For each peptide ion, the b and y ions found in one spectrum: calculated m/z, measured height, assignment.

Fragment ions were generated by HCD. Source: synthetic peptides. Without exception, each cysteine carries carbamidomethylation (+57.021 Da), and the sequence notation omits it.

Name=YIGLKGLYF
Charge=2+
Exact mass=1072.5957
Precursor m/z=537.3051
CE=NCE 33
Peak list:
(166.086,90) <y1>,
(277.155,40) <b2>,
(329.150,28) <y2>,
(334.176,34) <b3>,
(447.260,6) <b4>,
(499.255,1) <y4>,
(575.355,10) <b5>,
(627.350,36) <y5>,
(632.377,82) <b6>,
(740.434,4) <y6>,
(745.461,35) <b7>,
(797.456,100) <y7>,
(908.524,11) <b8>,
(910.540,14) <y8>
//

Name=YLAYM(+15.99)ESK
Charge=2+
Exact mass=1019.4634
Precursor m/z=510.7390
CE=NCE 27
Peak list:
(234.145,3) <y2>,
(277.155,26) <b2>,
(348.192,4) <b3>,
(363.187,2) <y3>,
(372.665,1) <y6++>,
(429.207,3) <y7++>,
(510.223,6) <y4>,
(673.286,16) <y5>,
(744.323,100) <y6>,
(857.407,16) <y7>
//

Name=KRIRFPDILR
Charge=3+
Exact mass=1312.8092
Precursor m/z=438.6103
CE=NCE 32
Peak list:
(175.119,34) <y1>,
(277.698,16) <b4++>,
(285.203,3) <b2>,
(288.203,7) <y2>,
(307.187,15) <y5++>,
(351.232,6) <b5++>,
(380.721,2) <y6++>,
(399.758,2) <b6++>,
(401.287,51) <y3>,
(457.272,100) <b7++>,
(458.772,3) <y7++>,
(513.814,20) <b8++>,
(515.314,25) <y8++>,
(516.314,22) <y4>,
(554.389,1) <b4>,
(570.356,17) <b9++>,
(593.364,1) <y9++>,
(613.367,39) <y5>,
(760.435,9) <y6>
//

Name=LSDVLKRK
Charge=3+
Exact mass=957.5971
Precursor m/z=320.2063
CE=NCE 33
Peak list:
(147.113,57) <y1>,
(201.123,18) <b2>,
(272.700,12) <y4++>,
(303.214,38) <y2>,
(322.234,23) <y5++>,
(379.748,12) <y6++>,
(423.264,19) <y7++>,
(431.309,52) <y3>,
(544.393,100) <y4>,
(643.461,30) <y5>
//

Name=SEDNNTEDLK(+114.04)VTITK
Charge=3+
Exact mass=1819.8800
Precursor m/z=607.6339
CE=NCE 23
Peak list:
(147.113,3) <y1>,
(217.082,30) <b2>,
(248.160,6) <y2>,
(332.109,4) <b3>,
(361.245,3) <y3>,
(402.253,6) <y6++>,
(446.152,2) <b4>,
(458.795,8) <y7++>,
(462.292,10) <y4>,
(516.308,7) <y8++>,
(560.195,2) <b5>,
(561.361,15) <y5>,
(580.830,3) <y9++>,
(630.771,2) <b10++>,
(631.354,5) <y10++>,
(661.242,2) <b6>,
(688.375,6) <y11++>,
(745.396,11) <y12++>,
(787.371,2) <b13++>,
(802.910,100) <y13++>,
(867.431,5) <y14++>,
(905.312,3) <b8>,
(916.583,2) <y7>,
(1018.396,1) <b9>,
(1031.609,4) <y8>,
(1160.652,3) <y9>
//

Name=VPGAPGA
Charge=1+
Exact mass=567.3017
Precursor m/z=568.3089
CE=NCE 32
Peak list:
(197.128,4) <b2>,
(244.129,100) <y3>,
(254.150,13) <b3>,
(315.166,6) <y4>,
(325.187,42) <b4>,
(422.240,2) <b5>,
(469.241,30) <y6>,
(479.261,2) <b6>
//

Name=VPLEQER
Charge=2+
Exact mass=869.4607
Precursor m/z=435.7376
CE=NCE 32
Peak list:
(175.119,13) <y1>,
(197.128,18) <b2>,
(304.162,3) <y2>,
(310.213,1) <b3>,
(386.203,99) <y6++>,
(432.220,21) <y3>,
(561.263,80) <y4>,
(674.347,100) <y5>,
(771.400,55) <y6>
//

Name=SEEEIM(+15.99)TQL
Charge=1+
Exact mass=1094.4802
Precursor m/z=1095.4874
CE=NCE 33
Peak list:
(217.082,45) <b2>,
(260.160,19) <y2>,
(346.124,50) <b3>,
(361.208,14) <y3>,
(475.167,100) <b4>,
(508.244,13) <y4>,
(588.251,26) <b5>,
(621.328,2) <y5>,
(735.287,7) <b6>
//

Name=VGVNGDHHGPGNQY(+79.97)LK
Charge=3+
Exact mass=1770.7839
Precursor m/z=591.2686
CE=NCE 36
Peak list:
(147.113,33) <y1>,
(157.097,58) <b2>,
(256.166,10) <b3>,
(260.197,29) <y2>,
(450.205,15) <y7++>,
(478.716,4) <y8++>,
(503.227,41) <y3>,
(547.245,34) <y9++>,
(571.260,3) <b12++>,
(615.774,60) <y10++>,
(631.285,13) <y4>,
(673.288,7) <y11++>,
(701.799,39) <y12++>,
(745.328,10) <y5>,
(758.820,86) <y13++>,
(802.349,33) <y6>,
(808.354,14) <y14++>,
(836.865,66) <y15++>,
(899.402,56) <y7>,
(956.424,100) <y8>,
(1093.483,41) <y9>,
(1230.542,3) <y10>
//

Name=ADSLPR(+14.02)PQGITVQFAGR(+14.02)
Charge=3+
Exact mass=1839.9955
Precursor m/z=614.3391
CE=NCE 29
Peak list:
(187.071,7) <b2>,
(189.135,1) <y1>,
(246.156,2) <y2>,
(274.103,11) <b3>,
(296.664,1) <y5++>,
(317.193,4) <y3>,
(387.187,2) <b4>,
(464.262,11) <y4>,
(468.749,1) <b9++>,
(525.291,1) <b10++>,
(575.814,2) <b11++>,
(592.320,16) <y5>,
(594.330,2) <y11++>,
(654.357,2) <b6>,
(679.389,2) <y12++>,
(691.389,6) <y6>,
(727.915,100) <y13++>,
(784.457,6) <y14++>,
(792.436,10) <y7>,
(827.973,30) <y15++>,
(885.487,6) <y16++>,
(936.490,3) <b9>,
(1049.574,3) <b10>,
(1150.621,2) <b11>,
(1187.653,1) <y11>,
(1249.690,1) <b12>
//

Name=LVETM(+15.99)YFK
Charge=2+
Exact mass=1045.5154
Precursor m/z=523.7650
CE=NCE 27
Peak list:
(147.113,5) <y1>,
(213.160,60) <b2>,
(294.181,5) <y2>,
(342.202,3) <b3>,
(457.245,5) <y3>,
(467.223,4) <y7++>,
(604.280,3) <y4>,
(705.328,18) <y5>,
(753.349,2) <b6>,
(834.370,100) <y6>,
(933.439,17) <y7>
//

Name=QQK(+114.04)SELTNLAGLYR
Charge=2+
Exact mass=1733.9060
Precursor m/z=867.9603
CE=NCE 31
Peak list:
(175.119,23) <y1>,
(257.124,18) <b2>,
(338.182,29) <y2>,
(451.266,10) <y3>,
(499.262,23) <b3>,
(508.288,60) <y4>,
(579.325,62) <y5>,
(586.294,2) <b4>,
(692.409,28) <y6>,
(715.337,2) <b5>,
(739.902,15) <y12++>,
(803.931,2) <y13++>,
(806.452,51) <y7>,
(828.421,4) <b6>,
(907.500,98) <y8>,
(929.469,2) <b7>,
(1020.584,68) <y9>,
(1149.626,48) <y10>,
(1236.658,100) <y11>,
(1478.796,33) <y12>
//

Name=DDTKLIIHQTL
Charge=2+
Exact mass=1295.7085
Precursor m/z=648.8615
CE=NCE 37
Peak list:
(132.102,40) <y1>,
(231.061,74) <b2>,
(233.150,29) <y2>,
(332.109,22) <b3>,
(361.208,24) <y3>,
(460.204,24) <b4>,
(468.761,30) <b8++>,
(483.311,9) <y8++>,
(498.267,89) <y4>,
(532.790,34) <b9++>,
(533.835,6) <y9++>,
(573.288,100) <b5>,
(583.314,5) <b10++>,
(611.351,29) <y5>,
(686.372,83) <b6>,
(724.435,26) <y6>,
(799.456,69) <b7>,
(837.519,37) <y7>,
(936.515,68) <b8>,
(965.614,13) <y8>,
(1064.573,5) <b9>
//

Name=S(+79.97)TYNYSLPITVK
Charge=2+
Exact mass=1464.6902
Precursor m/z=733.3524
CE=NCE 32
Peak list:
(147.113,15) <y1>,
(246.181,11) <y2>,
(269.053,4) <b2>,
(347.229,29) <y3>,
(432.117,5) <b3>,
(460.313,2) <y4>,
(546.160,2) <b4>,
(557.366,100) <y5>,
(670.450,24) <y6>,
(709.223,5) <b5>,
(757.482,72) <y7>,
(920.545,56) <y8>,
(1034.588,86) <y9>,
(1197.651,8) <y10>
//